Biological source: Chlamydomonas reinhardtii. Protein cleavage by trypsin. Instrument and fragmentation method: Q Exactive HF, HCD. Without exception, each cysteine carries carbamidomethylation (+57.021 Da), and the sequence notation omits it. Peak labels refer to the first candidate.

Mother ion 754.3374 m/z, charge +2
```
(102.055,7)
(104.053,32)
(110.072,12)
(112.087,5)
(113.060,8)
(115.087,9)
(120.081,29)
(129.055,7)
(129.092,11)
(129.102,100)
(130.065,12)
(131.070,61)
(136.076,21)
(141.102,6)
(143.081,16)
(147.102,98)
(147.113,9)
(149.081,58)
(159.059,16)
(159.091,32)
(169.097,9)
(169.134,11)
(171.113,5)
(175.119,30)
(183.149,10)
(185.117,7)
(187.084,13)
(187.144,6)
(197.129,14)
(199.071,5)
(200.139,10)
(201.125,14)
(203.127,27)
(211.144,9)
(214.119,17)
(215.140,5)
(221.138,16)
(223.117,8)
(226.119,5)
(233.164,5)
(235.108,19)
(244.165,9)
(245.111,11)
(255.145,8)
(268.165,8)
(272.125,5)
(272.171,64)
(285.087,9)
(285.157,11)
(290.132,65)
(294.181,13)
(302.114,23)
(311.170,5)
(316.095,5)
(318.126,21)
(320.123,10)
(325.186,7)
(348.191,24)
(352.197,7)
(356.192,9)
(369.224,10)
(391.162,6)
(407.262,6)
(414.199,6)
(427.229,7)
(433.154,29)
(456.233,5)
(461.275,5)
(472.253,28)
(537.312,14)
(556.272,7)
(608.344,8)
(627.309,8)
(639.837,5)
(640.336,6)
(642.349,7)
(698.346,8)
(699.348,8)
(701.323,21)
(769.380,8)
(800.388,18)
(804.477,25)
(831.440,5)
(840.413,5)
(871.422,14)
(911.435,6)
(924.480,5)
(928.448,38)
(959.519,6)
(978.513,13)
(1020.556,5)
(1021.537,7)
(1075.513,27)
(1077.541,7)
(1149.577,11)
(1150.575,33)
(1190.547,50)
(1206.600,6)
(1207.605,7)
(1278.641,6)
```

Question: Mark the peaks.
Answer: {"102.055": "imm(E)", "104.053": "imm(M)", "112.087": "imm(R-NH3)", "120.081": "imm(F)", "159.091": "imm(W)", "175.119": "y1", "255.145": "y2-NH3", "272.171": "y2", "290.132": "a2", "318.126": "b2", "320.123": "int DFG", "391.162": "int DFGA", "433.154": "b3", "472.253": "y4", "701.323": "y6", "800.388": "y7", "871.422": "y8", "928.448": "y9", "1075.513": "y10", "1190.547": "y11"}

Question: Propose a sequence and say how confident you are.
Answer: MWDFGAVNDAEPR (almost certain)
Further peaks fit a co-eluting peptide: AAAAAEAAAAAAAAGESEPVAPAPPR (3+), giving b2 143.081, b3 214.119, b4 285.157, b5 356.192, y3 369.224, y5 537.312, b7 556.272, b8 627.309, b9 698.346, b10 769.380, y8 804.477